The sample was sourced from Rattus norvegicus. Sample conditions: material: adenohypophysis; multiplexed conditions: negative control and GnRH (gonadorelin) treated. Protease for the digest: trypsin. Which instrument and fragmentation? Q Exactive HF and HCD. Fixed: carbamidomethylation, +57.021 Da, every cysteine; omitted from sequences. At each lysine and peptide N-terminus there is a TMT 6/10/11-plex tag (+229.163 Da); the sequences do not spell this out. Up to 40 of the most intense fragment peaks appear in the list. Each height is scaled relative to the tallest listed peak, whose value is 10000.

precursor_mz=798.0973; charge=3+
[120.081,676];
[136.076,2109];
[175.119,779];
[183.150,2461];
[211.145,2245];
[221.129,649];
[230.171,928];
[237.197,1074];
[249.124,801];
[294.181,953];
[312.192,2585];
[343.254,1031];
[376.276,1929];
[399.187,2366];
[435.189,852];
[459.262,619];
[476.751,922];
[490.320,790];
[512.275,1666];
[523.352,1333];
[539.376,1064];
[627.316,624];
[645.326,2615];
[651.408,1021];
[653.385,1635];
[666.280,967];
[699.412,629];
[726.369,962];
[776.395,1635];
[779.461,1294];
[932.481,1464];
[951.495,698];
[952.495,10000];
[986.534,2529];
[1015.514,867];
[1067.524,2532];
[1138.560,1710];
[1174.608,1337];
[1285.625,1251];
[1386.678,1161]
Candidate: ITTEEEIEYYIQQFK (near certain)
Modified residues: only the fixed ones; Elemental formula: C105[13C]8H172N20[15N]2O34; Theoretical neutral mass: 2391.2615 Da; Intensity explained: 21%; Bond coverage: 7 of 14; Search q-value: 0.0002; From protein: Bifunctional epoxide hydrolase 2 (Ephx2, P80299); Observed mass: 2391.270 Da
Labelled peaks:
376.276 → y1
523.352 → y2
651.408 → y3
779.461 → y4
343.254 → b1
932.481 → b6
1174.608 → b8
120.081 → imm(F)
136.076 → imm(Y)
230.171 → whole tag